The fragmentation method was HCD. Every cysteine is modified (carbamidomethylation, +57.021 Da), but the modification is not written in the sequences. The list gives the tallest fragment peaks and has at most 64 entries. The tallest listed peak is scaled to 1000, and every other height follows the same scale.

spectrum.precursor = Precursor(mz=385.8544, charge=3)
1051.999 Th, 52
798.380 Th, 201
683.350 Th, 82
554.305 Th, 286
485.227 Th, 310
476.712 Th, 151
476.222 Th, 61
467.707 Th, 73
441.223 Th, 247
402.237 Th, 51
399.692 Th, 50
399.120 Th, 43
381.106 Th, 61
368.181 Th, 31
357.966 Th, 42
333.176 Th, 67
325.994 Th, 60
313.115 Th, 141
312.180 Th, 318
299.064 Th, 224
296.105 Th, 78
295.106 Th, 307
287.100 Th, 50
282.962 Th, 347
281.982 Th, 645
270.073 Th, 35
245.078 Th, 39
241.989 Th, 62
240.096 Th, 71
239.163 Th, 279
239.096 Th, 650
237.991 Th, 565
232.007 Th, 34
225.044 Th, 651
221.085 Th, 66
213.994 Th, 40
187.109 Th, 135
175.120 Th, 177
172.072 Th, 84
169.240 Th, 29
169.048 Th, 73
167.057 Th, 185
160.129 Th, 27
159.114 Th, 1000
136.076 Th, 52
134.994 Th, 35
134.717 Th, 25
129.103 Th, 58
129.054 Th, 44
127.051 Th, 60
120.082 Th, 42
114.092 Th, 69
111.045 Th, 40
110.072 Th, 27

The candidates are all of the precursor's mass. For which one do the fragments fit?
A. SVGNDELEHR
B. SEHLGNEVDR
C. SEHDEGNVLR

The answer is A, SVGNDELEHR. In terms of matched b and y ions, the counts are 9 for A, 1 for B and 1 for C.

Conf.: high
Annotated peaks:
175.120	y1
312.180	y2
441.223	y3
554.305	y4
683.350	y5
798.380	y6
399.692	y6²⁺
485.227	y8²⁺
187.109	b2
333.176	y5-H2O²⁺
476.222	y8-H2O²⁺
476.712	y8-NH3²⁺
159.114	a2
287.100	GND internal
110.072	H immonium